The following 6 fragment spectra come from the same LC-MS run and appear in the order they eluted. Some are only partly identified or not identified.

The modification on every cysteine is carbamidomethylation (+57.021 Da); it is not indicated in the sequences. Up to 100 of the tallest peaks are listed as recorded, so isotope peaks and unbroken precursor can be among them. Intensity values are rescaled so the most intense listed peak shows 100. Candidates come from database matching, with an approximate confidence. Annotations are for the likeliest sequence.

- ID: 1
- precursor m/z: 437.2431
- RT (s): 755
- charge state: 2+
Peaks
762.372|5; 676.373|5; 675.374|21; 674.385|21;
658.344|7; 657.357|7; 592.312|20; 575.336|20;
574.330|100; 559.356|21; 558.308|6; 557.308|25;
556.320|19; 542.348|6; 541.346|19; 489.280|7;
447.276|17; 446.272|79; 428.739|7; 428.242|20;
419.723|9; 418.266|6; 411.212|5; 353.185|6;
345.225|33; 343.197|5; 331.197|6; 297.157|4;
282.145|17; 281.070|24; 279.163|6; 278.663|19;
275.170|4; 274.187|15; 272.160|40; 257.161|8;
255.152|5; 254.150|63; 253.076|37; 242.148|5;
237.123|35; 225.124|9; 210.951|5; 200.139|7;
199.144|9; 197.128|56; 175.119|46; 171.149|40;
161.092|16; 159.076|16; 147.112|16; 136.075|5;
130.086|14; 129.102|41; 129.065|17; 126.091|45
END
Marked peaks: no ion series assigned
Best hit: not identified
Measured neutral mass: 872.472 Da

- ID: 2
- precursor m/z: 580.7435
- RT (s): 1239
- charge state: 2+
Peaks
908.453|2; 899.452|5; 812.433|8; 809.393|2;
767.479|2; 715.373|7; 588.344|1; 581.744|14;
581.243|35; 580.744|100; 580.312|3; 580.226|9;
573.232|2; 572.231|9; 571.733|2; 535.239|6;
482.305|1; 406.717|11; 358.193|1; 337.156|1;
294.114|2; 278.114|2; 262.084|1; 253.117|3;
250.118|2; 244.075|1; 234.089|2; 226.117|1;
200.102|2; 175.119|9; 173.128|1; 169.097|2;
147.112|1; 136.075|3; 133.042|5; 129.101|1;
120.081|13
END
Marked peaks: no ion series assigned
Best hit: no peptide assigned
Measured neutral mass: 1159.472 Da

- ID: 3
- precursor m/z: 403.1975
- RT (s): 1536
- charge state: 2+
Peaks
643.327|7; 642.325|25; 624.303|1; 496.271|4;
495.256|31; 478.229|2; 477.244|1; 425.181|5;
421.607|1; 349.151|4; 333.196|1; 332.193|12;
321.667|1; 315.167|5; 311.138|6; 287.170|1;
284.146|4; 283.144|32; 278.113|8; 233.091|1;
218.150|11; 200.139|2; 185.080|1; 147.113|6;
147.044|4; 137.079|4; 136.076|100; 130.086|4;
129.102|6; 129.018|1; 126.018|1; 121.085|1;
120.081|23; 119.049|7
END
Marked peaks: no ion series assigned
Best hit: no peptide assigned
Measured neutral mass: 804.380 Da

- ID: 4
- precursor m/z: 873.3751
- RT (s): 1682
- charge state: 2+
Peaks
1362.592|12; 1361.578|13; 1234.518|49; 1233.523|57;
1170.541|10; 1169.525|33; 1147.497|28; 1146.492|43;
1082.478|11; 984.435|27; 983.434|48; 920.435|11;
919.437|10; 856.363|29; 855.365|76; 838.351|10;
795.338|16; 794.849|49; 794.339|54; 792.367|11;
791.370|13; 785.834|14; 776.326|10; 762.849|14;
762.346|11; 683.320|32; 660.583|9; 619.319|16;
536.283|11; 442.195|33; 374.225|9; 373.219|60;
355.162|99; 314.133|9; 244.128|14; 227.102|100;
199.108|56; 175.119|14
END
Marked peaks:
175.119  y1 +R
373.219  y3 +PT
536.283  y4 +Y
683.320  y5 +M(+15.99)
855.365  y7 +GD
983.434  y8 +Q
1146.492  y9 +Y
1233.523  y10 +S
1361.578  y11 +Q
794.339  y13++ +PE
619.319  y5-CH4SO
791.370  y7-CH4SO
1169.525  y10-CH4SO
762.346  y13-CH4SO++
785.834  y13-NH3++
199.108  internal PT
227.102  internal PE
314.133  internal SPE
355.162  internal PEQ
442.195  internal SPEQ
374.225  y3 iso1
762.849  y13-CH4SO++ iso1
792.367  y7-CH4SO iso1
856.363  y7 iso1
984.435  y8 iso1
1147.497  y9 iso1
1234.518  y10 iso1
1362.592  y11 iso1
Best hit: ASPEQSYQGDM(+15.99)YPTR (almost certain, 99%)
Monoisotopic mass: 1744.7363 Da | Measured neutral mass: 1744.736 Da | Order not shown by the fragments: A1-S2, P3-E4, G9-D10, P13-T14

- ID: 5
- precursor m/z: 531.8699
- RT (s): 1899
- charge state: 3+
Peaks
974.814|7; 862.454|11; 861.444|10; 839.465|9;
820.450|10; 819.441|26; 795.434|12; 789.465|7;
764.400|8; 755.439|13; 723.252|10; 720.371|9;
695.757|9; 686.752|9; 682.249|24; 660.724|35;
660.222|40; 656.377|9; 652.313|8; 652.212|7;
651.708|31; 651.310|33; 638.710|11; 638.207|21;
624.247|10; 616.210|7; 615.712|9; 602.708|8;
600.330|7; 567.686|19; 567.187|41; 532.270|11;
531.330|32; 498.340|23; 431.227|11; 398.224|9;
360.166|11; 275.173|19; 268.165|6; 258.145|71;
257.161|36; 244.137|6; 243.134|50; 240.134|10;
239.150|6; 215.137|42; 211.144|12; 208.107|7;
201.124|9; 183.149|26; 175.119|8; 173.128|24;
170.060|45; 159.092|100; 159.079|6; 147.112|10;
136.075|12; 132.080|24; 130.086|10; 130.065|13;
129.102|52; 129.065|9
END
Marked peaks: no ion series assigned
Best hit: no reliable match
Measured neutral mass: 1592.588 Da

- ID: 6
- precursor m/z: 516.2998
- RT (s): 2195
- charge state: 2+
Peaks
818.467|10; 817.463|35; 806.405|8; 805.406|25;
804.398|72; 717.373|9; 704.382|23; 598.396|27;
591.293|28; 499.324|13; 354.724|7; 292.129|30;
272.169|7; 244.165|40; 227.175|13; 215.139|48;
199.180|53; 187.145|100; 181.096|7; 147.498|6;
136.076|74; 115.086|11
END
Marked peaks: no ion series assigned
Best hit: unidentified
Measured neutral mass: 1030.585 Da

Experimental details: Sample origin: Canis lupus familiaris. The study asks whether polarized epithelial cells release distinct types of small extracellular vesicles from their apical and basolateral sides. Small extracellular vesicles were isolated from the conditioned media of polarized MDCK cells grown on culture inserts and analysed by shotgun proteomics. Digestion: trypsin. Note that the instrument was Q Exactive.